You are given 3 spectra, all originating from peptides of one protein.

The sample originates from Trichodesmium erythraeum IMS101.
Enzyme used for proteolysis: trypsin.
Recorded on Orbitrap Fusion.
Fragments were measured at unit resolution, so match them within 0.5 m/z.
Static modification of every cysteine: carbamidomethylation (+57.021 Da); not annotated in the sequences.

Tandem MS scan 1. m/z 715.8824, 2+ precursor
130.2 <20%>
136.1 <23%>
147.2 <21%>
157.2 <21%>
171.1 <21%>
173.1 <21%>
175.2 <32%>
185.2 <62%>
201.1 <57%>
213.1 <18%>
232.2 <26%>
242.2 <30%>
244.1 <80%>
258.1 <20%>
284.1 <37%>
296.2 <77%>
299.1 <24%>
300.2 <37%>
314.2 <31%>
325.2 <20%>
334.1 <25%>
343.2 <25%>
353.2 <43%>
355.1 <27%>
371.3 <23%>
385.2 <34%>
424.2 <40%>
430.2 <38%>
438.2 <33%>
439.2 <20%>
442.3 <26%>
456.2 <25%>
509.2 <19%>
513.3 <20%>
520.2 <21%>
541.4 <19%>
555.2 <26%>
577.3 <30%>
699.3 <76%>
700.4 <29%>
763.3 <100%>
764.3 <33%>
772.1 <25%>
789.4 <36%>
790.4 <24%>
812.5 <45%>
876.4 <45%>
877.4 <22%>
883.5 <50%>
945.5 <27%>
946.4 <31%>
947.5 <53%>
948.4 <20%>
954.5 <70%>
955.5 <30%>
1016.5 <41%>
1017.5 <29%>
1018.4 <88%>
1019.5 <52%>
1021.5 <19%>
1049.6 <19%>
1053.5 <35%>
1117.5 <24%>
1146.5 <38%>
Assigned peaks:
  147.2 y1
  244.1 y2
  430.2 y4
  577.3 y5
  763.3 y7
  876.4 y8
  947.5 y9
  1018.4 y10
  1117.5 y11
  201.1 b2
  314.2 b3
  555.2 b6
  355.1 y3-H2O
  296.2 b3-H2O
  173.1 a2
  385.2 a4
  764.3 y7 M+1
  877.4 y8 M+1
  948.4 y9 M+1
  1019.5 y10 M+1
Best match: LSIVAAIGEM(+15.99)GEPK
Chance of being right: 0.99

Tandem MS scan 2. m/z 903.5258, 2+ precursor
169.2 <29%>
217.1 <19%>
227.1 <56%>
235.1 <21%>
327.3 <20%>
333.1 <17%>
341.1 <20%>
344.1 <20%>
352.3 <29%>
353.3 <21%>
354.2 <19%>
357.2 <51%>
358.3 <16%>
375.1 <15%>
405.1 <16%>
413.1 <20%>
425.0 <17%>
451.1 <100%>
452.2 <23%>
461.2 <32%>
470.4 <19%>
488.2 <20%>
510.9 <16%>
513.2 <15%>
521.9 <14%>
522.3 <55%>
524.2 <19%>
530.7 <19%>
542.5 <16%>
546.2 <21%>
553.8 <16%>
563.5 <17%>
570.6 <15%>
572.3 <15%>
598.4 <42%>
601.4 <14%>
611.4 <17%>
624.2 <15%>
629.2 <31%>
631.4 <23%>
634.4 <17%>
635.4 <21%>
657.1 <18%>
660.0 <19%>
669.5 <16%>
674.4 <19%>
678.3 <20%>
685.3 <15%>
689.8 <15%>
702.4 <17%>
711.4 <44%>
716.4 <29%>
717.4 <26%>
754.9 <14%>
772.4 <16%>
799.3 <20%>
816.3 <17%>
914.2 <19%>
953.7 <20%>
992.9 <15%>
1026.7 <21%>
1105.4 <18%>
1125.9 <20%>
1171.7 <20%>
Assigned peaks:
  357.2 y3
  470.4 y4
  598.4 y5
  711.4 y6
  953.7 y8
  1171.7 y10
  451.1 b4
  522.3 b5
  635.4 b6
  678.3 a7 or y12²⁺
  358.3 y3 M+1
  452.2 b4 M+1
Best match: (-17.03)-QIEPAIAFELIQIPIK
Chance of being right: 0.99

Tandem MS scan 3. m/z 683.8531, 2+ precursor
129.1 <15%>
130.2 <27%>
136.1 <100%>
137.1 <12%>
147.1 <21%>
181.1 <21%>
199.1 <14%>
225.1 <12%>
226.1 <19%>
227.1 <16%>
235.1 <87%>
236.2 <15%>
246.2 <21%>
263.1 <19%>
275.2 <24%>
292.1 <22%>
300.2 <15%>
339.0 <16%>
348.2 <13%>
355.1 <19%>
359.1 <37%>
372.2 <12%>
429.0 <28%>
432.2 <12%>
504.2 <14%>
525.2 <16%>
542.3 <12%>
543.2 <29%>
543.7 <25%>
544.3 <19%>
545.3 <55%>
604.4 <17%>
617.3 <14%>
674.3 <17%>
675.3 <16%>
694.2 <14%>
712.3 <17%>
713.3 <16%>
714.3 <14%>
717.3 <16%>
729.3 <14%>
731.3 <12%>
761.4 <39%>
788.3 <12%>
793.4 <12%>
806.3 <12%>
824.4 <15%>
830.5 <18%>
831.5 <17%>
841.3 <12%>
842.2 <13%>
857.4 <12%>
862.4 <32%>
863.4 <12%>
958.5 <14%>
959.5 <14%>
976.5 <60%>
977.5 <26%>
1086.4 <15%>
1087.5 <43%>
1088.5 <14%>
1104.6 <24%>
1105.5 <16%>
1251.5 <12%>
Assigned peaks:
  147.1 y1
  246.2 y2
  359.1 y3
  545.3 y4
  674.3 y5
  761.4 y6
  862.4 y7
  976.5 y8
  1104.6 y9
  263.1 b2
  129.1 y1-H2O
  958.5 y8-H2O
  1087.5 y9-NH3
  235.1 a2
  136.1 imm(Y)
  863.4 y7 M+1
  977.5 y8 M+1
  1088.5 y9-NH3 M+1
  1105.5 y9 M+1
Best match: VYQNTSEWLVK
Chance of being right: 0.99

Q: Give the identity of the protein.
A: PBS lyase HEAT-like repeat (Tery_2239, Q112V6).

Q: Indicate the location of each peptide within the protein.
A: QIEPAIAFELIQIPIK (29-44), VYQNTSEWLVK (108-118), LSIVAAIGEMGEPK (119-132).

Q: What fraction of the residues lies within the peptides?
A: A total of 41 of 220 residues (19%).